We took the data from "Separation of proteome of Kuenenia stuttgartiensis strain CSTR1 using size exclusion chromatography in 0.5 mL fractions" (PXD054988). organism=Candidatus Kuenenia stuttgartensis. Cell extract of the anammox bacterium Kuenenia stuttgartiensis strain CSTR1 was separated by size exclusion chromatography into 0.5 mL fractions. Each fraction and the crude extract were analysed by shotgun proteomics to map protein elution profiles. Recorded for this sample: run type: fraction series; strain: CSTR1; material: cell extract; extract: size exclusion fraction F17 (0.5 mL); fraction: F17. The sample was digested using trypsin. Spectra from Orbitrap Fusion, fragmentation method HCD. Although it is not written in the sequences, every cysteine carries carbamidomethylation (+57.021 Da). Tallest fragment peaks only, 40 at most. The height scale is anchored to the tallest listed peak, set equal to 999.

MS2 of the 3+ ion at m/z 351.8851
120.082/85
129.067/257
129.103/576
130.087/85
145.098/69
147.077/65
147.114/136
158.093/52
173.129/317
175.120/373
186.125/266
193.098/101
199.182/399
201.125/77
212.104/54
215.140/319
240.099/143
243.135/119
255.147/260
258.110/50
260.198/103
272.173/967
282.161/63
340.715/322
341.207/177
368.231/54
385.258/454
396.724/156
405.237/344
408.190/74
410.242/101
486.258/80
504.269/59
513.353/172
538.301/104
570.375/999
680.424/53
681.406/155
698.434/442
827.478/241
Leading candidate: LIEQGKIPR
Reliability: near certain, 99%
Modified residues: none
Formula: C47H84N14O13
Calculated mass: 1052.6342 Da
Precursor error: -0.7 ppm
Explained intensity: 67%
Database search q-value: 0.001
Organism: Kuenenia stuttgartiensis
Neutral mass: 1052.633 Da
Residues the ladder does not order: none
Fragment annotation:
120.082/85 "?"
129.067/257 "?"
129.103/576 "?"
130.087/85 "?"
145.098/69 "?"
147.077/65 "?"
147.114/136 "?"
158.093/52 "y1-17"
173.129/317 "?"
175.120/373 "y1"
186.125/266 "internal GK"
193.098/101 "?"
199.182/399 "a2"
201.125/77 "?"
212.104/54 "?"
215.140/319 "internal IE-28"
240.099/143 "internal EQ-18"
243.135/119 "internal IE"
255.147/260 "y2-17"
258.110/50 "internal EQ"
260.198/103 "?"
272.173/967 "y2"
282.161/63 "?"
340.715/322 "?"
341.207/177 "y6-17^2+"
368.231/54 "y3-17"
385.258/454 "y3"
396.724/156 "?"
405.237/344 "y7-18^2+"
408.190/74 "?"
410.242/101 "?"
486.258/80 "?"
504.269/59 "?"
513.353/172 "y4"
538.301/104 "?"
570.375/999 "y5"
680.424/53 "?"
681.406/155 "y6-17"
698.434/442 "y6"
827.478/241 "y7"